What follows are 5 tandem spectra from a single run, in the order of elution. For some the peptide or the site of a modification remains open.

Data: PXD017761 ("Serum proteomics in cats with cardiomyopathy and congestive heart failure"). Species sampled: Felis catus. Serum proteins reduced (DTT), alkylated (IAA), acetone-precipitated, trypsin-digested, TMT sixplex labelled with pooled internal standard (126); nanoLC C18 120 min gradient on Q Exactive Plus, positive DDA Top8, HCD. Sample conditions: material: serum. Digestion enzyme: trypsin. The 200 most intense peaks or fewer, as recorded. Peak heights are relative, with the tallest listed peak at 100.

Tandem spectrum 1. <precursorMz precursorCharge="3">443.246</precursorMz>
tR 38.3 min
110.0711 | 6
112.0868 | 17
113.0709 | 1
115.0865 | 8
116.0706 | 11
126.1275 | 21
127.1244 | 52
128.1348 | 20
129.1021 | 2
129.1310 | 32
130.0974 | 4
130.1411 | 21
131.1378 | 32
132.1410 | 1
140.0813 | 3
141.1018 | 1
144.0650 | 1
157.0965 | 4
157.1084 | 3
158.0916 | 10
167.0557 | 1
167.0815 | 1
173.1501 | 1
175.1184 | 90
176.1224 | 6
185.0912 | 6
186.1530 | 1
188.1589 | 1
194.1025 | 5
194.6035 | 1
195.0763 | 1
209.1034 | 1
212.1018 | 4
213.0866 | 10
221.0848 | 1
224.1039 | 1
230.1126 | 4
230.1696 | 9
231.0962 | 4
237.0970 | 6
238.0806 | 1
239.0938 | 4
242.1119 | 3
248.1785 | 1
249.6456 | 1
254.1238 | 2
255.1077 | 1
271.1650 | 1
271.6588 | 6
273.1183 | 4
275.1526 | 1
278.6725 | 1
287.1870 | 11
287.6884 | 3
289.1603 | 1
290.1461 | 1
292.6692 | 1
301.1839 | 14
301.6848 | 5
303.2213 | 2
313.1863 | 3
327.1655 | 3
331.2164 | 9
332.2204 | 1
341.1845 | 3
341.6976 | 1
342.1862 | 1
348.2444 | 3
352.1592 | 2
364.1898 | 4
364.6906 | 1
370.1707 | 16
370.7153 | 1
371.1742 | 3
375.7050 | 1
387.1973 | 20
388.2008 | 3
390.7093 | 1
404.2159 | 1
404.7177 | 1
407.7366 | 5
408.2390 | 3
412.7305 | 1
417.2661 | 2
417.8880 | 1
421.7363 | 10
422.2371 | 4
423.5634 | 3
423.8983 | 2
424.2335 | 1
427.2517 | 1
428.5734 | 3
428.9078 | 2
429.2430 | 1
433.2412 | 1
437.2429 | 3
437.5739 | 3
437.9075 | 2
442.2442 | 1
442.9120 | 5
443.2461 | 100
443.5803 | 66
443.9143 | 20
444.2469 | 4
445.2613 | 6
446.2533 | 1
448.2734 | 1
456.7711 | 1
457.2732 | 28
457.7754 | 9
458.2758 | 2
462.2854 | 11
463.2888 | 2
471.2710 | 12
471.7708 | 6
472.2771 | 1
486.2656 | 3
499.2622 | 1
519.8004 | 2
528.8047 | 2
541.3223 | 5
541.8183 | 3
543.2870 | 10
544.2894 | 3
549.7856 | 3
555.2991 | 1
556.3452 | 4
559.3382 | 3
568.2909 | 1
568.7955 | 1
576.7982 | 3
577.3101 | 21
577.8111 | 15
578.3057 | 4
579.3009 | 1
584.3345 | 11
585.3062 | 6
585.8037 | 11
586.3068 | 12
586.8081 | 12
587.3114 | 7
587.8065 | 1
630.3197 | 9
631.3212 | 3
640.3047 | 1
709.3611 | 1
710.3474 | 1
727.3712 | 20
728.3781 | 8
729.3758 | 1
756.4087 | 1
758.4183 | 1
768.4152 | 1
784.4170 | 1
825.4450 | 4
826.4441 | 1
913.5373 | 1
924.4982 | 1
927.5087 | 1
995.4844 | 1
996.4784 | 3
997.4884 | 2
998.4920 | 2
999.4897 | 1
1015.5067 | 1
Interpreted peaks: imm(R-NH3) = 112.0868 | reporter = 126.1275 | reporter = 127.1244 | reporter = 128.1348 | internal GV-CO = 129.1021 | reporter = 129.1310 | reporter = 130.1411 | reporter = 131.1378 | reporter iso1 = 132.1410 | internal GV = 157.0965 | y1-H2O = 157.1084 | y1-NH3 = 158.0916 | internal PS-H2O = 167.0815 | y1 = 175.1184 | y1 iso1 = 176.1224 | internal PS = 185.0912 | y3(2+) = 194.1025 | y3(2+) iso1 = 194.6035 | internal PD = 213.0866 | internal PSG-H2O = 224.1039 | tag ion = 230.1696 | internal PSG = 242.1119 | y2-NH3 = 273.1183 | y2 = 290.1461 | b3-NH3(2+) = 292.6692 | b3(2+) = 301.1839 | b3(2+) iso1 = 301.6848 | a1 = 303.2213 | b1 = 331.2164 | b1 iso1 = 332.2204 | y7(2+) = 364.1898 | y7(2+) iso1 = 364.6906 | y3-NH3 = 370.1707 | y3-NH3 iso1 = 371.1742 | y3 = 387.1973 | y3 iso1 = 388.2008 | b6-H2O(2+) = 412.7305 | a2 = 417.2661 | b6(2+) = 421.7363 | b6(2+) iso1 = 422.2371 | b2-H2O = 427.2517 | parent-H2O(3+) = 437.2429 | parent-NH3(3+) = 437.5739 | parent-NH3(3+) iso1 = 437.9075 | parent(3+) = 443.2461 | parent(3+) iso1 = 443.5803 | parent(3+) iso2 = 443.9143 | parent(3+) iso3 = 444.2469 | b2 = 445.2613 | b7(2+) = 471.2710 | b7(2+) iso1 = 471.7708 | b7(2+) iso2 = 472.2771 | y4 = 486.2656 | y9(2+) = 499.2622 | b8(2+) = 519.8004 | y5 = 543.2870 | y5 iso1 = 544.2894 | b9(2+) = 577.3101 | b9(2+) iso1 = 577.8111 | b3-NH3 = 584.3345 | y6 = 630.3197 | y6 iso1 = 631.3212 | y7-H2O = 709.3611 | y7-NH3 = 710.3474 | y7 = 727.3712 | y7 iso1 = 728.3781 | y7 iso2 = 729.3758 | b5-NH3 = 768.4152 | b6-NH3 = 825.4450 | b6-NH3 iso1 = 826.4441
Likeliest peptide: (tmt)-TNRPSGVPDR [secure]
Theoretical neutral mass: 1326.7207 Da; Bonds covered: 9 of 9; Neutral mass: 1326.716 Da

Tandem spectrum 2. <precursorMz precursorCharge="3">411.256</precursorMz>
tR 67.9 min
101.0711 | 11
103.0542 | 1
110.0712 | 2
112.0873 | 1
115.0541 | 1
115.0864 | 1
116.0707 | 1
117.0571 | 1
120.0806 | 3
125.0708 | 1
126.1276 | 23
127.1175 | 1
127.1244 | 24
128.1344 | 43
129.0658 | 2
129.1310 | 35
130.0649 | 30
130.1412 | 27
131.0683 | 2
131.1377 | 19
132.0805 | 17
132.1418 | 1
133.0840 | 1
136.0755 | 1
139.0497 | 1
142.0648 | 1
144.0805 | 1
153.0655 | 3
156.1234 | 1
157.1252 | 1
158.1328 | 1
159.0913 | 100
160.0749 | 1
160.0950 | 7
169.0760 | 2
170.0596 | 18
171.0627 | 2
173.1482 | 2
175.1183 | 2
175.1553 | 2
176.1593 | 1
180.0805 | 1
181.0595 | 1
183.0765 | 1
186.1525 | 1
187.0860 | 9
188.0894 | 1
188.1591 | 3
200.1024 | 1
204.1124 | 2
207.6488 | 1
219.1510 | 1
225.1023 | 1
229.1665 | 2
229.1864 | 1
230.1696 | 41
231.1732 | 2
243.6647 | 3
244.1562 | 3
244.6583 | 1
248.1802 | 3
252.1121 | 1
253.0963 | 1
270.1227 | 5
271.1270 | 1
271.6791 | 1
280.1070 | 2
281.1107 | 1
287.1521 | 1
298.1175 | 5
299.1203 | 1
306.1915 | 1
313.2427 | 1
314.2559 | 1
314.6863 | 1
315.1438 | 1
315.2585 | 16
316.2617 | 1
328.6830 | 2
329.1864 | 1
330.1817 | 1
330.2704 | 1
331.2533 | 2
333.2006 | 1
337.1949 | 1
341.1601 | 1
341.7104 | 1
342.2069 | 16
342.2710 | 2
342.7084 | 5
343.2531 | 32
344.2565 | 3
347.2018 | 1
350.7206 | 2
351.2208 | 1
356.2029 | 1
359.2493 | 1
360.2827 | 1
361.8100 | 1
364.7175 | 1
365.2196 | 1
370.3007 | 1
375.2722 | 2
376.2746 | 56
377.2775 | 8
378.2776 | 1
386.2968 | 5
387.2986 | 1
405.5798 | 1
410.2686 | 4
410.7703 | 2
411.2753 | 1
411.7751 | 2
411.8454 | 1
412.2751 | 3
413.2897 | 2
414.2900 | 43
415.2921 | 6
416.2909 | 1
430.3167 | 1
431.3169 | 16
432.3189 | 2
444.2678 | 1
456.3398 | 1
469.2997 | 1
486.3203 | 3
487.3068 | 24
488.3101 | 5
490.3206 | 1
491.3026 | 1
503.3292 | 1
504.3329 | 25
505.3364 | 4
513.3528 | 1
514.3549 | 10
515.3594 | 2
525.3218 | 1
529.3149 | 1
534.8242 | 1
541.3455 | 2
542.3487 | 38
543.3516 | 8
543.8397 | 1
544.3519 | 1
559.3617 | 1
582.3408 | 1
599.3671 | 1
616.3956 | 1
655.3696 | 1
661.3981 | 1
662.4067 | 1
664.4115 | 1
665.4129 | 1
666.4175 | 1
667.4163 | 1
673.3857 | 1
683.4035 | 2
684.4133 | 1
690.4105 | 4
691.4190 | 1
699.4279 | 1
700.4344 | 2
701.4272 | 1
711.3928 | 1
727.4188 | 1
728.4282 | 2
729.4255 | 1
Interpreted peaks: imm(Q) = 101.0711 | reporter = 126.1276 | reporter = 127.1244 | reporter = 128.1344 | internal AG = 129.0658 | reporter = 129.1310 | reporter = 130.1412 | reporter = 131.1377 | reporter iso1 = 132.1418 | internal AQ = 200.1024 | tag ion = 230.1696 | tag ion iso1 = 231.1732 | y2-NH3(2+) = 244.1562 | y2-NH3(2+) iso1 = 244.6583 | a1 = 315.2585 | a1 iso1 = 316.2617 | b1 = 343.2531 | b1 iso1 = 344.2565 | y1-NH3 = 359.2493 | y1 = 376.2746 | y1 iso1 = 377.2775 | y1 iso2 = 378.2776 | a2 = 386.2968 | a2 iso1 = 387.2986 | b2 = 414.2900 | b2 iso1 = 415.2921 | y2-H2O = 486.3203 | y2-NH3 = 487.3068 | y2-NH3 iso1 = 488.3101 | y2 = 504.3329 | y2 iso1 = 505.3364 | a4 = 514.3549 | a4 iso1 = 515.3594 | b4 = 542.3487 | b4 iso1 = 543.3516 | b4 iso2 = 544.3519 | b5 = 599.3671
Likeliest peptide: (tmt)-LAGAGGAQK(tmt) at M+1 [outside chance]; alternatively (tmt)-LAGAGGQAK(tmt) at M+1 [outside chance]; alternatively (tmt)-IAELAEK(tmt) [outside chance]
Neutral mass: 1230.746 Da (M+1 peak)

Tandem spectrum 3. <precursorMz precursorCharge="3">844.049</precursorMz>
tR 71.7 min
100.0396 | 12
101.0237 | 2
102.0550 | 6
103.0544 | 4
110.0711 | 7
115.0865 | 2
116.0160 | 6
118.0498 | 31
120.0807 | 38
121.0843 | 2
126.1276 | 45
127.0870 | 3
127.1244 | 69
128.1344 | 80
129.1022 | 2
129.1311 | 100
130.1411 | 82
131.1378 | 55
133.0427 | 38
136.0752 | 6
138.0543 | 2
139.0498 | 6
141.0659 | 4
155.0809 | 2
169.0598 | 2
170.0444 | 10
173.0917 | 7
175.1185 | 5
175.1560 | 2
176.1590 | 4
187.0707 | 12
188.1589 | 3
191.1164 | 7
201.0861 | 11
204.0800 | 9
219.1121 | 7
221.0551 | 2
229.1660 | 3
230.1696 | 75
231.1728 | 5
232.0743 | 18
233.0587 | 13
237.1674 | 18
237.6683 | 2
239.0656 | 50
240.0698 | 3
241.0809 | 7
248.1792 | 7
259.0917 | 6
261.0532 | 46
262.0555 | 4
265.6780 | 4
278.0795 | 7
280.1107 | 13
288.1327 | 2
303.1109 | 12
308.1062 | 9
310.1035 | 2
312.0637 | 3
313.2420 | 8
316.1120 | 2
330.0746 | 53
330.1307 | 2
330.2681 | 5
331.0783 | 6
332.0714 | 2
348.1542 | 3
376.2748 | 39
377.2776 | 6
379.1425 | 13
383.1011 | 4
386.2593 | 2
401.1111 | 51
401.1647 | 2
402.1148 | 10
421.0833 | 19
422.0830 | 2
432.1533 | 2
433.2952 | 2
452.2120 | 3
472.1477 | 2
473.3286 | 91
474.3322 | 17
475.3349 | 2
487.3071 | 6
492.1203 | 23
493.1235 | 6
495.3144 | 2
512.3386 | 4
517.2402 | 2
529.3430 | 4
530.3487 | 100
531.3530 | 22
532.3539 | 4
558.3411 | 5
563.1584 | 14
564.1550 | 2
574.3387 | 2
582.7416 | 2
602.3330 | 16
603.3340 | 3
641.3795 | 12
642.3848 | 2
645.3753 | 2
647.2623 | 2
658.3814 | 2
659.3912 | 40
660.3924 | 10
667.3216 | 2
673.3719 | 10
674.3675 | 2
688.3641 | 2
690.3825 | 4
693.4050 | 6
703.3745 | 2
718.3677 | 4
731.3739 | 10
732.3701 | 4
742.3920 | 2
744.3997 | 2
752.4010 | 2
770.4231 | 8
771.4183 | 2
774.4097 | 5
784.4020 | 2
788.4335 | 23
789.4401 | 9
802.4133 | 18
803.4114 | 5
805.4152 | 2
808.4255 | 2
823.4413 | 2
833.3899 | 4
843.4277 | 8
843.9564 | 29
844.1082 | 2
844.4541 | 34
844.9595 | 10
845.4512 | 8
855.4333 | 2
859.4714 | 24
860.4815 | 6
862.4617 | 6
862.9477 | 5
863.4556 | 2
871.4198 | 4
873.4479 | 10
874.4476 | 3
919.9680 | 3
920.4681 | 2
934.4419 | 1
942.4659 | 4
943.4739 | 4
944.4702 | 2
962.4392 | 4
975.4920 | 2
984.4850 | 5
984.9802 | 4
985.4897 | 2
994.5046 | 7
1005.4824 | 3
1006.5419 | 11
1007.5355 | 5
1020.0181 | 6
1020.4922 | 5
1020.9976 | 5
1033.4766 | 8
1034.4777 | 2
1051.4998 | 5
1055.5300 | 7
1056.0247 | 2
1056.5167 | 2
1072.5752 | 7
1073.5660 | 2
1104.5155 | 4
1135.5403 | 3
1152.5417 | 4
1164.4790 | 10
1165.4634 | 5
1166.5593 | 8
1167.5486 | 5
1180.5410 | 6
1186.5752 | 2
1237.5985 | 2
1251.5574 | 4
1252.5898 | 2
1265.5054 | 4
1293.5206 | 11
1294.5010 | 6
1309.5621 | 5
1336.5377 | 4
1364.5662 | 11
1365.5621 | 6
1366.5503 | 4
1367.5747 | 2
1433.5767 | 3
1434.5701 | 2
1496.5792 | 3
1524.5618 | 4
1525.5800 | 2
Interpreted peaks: imm(E) = 102.0550 | imm(F) = 120.0807 | imm(F) iso1 = 121.0843 | reporter = 126.1276 | reporter = 127.1244 | reporter = 128.1344 | reporter = 129.1311 | reporter = 130.1411 | reporter = 131.1378 | imm(C(cam)) = 133.0427 | tag ion = 230.1696 | tag ion iso1 = 231.1728 | y2(2+) = 237.1674 | y2(2+) iso1 = 237.6683 | y3(2+) = 265.6780 | internal C(cam)AA = 303.1109 | internal AED = 316.1120 | internal AEE = 330.1307 | internal FAE = 348.1542 | y1 = 376.2748 | y1 iso1 = 377.2776 | internal AC(cam)F = 379.1425 | internal C(cam)AAE = 432.1533 | y2 = 473.3286 | y2 iso1 = 474.3322 | y2 iso2 = 475.3349 | y3-H2O = 512.3386 | y3 = 530.3487 | y3 iso1 = 531.3530 | y3 iso2 = 532.3539 | b7(2+) = 582.7416 | y4-H2O = 641.3795 | y4-H2O iso1 = 642.3848 | b8(2+) = 647.2623 | y4 = 659.3912 | y4 iso1 = 660.3924 | y5-H2O = 770.4231 | y5 = 788.4335 | y5 iso1 = 789.4401 | y6 = 859.4714 | y6 iso1 = 860.4815 | y7 = 1006.5419 | b7 = 1164.4790 | y8 = 1166.5593 | y9 = 1237.5985 | b8 = 1293.5206 | b9 = 1364.5662 | b9 iso1 = 1365.5621
Likeliest peptide: (tmt)-C(cam)C(cam)AAEDK(succ)EAC(cam)FAEEGPK(tmt) [probable]
Theoretical neutral mass: 2529.1228 Da; Bonds covered: 10 of 16; Neutral mass: 2529.125 Da

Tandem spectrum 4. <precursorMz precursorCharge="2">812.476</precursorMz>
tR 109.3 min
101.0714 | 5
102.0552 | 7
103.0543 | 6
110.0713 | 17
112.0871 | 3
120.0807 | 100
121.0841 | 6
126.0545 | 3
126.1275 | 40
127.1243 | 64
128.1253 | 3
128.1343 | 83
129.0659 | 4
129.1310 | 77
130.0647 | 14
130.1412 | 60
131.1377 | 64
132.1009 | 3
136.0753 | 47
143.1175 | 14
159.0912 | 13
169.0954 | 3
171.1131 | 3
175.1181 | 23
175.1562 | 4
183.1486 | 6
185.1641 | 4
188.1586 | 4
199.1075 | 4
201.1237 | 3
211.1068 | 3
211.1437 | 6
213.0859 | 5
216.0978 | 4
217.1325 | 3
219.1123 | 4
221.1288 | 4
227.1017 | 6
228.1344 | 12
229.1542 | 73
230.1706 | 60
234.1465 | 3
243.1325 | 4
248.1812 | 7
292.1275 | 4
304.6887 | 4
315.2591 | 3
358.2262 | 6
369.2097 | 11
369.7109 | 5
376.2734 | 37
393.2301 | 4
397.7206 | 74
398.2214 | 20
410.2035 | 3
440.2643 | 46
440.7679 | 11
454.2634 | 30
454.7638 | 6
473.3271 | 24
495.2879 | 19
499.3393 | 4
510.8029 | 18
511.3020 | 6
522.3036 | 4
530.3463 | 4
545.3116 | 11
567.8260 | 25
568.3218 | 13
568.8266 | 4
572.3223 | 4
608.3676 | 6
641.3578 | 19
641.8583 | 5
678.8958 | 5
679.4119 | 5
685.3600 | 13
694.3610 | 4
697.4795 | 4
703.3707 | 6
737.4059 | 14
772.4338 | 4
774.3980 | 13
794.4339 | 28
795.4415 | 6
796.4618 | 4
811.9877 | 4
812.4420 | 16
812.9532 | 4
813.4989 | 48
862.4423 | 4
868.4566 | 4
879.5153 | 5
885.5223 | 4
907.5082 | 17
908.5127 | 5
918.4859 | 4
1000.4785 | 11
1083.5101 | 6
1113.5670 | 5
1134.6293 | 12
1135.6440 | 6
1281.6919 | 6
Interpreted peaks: imm(Q) = 101.0714 | imm(E) = 102.0552 | imm(H) = 110.0713 | imm(F) = 120.0807 | imm(F) iso1 = 121.0841 | reporter = 126.1275 | reporter = 127.1243 | reporter = 128.1253 | reporter = 128.1343 | reporter = 129.1310 | reporter = 130.1412 | reporter = 131.1377 | y1 = 132.1009 | y2-H2O = 211.1437 | y2 = 229.1542 | tag ion = 230.1706 | b1 = 358.2262 | b6(2+) = 454.2634 | b6(2+) iso1 = 454.7638 | b2 = 495.2879 | b7(2+) = 510.8029 | b7(2+) iso1 = 511.3020 | b8(2+) = 567.8260 | b3 = 608.3676 | b9(2+) = 641.3578 | b9(2+) iso1 = 641.8583 | b4 = 737.4059 | b5 = 794.4339 | b5 iso1 = 795.4415 | a6 = 879.5153 | b6 = 907.5082 | b6 iso1 = 908.5127 | b8 = 1134.6293 | b9 = 1281.6919
Likeliest peptide: (tmt)-QHLEGILNFLPL at M+1 [secure]
Theoretical neutral mass: 1621.9395 Da; Bonds covered: 11 of 11; Neutral mass: 1622.937 Da (M+1 peak)

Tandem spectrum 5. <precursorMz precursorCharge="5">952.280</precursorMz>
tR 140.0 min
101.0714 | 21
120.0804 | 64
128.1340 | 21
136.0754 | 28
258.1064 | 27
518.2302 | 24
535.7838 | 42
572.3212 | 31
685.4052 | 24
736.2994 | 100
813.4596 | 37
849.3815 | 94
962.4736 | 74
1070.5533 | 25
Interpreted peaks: imm(Q) = 101.0714 | imm(F) = 120.0804 | reporter = 128.1340 | imm(Y) = 136.0754 | internal QE = 258.1064 | y4 = 518.2302 | b3 = 572.3212 | b4 = 685.4052 | y6 = 736.2994 | b5 = 813.4596 | y7 = 849.3815 | y8 = 962.4736 | b7 = 1070.5533
Likeliest peptide: (tmt)-LDNLQQEIDFLTALYQAELSQMQTQISETNVILSMDNNR at M+1 [uncertain]
Neutral mass: 4756.364 Da (M+1 peak)